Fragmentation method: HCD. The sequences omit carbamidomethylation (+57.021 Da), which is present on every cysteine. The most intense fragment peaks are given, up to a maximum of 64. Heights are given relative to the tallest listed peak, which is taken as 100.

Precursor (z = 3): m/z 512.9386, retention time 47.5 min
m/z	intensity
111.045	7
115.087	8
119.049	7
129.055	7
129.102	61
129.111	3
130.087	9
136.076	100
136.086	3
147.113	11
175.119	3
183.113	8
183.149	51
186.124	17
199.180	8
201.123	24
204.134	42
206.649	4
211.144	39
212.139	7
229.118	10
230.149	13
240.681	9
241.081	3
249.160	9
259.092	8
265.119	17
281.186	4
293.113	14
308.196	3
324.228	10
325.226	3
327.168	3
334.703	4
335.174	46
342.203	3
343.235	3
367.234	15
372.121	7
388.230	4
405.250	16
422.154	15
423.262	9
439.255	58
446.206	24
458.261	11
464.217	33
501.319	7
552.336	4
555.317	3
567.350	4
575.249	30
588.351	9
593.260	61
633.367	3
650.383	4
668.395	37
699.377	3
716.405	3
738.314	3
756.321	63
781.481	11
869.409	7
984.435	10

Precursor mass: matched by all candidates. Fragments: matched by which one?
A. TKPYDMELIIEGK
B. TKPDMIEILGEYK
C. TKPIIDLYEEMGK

C
Matched b and y ion counts: 3 for A, 2 for B and 12 for C.

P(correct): 0.98
Fragment annotation: y1-H2O 129.102, y1-NH3 130.087, imm Y 136.076, y1 147.113, internal PI-CO 183.149, y2-H2O 186.124, internal ID-CO 201.123, y2 204.134, internal PI 211.144, b2-H2O 212.139, internal ID 229.118, b2 230.149, internal EE-H2O 241.081, internal EE 259.092, internal YE-CO 265.119, internal YE 293.113, internal PII 324.228, b6^2 334.703, y3 335.174, internal IID 342.203, internal YEE 422.154, b4-NH3 423.262, internal PIID 439.255, y4-H2O 446.206, y4 464.217, internal PIIDL 552.336, y5-H2O 575.249, y5 593.260, b6-H2O 650.383, b6 668.395, y6-H2O 738.314, y6 756.321, b7 781.481, y7 869.409, y8 984.435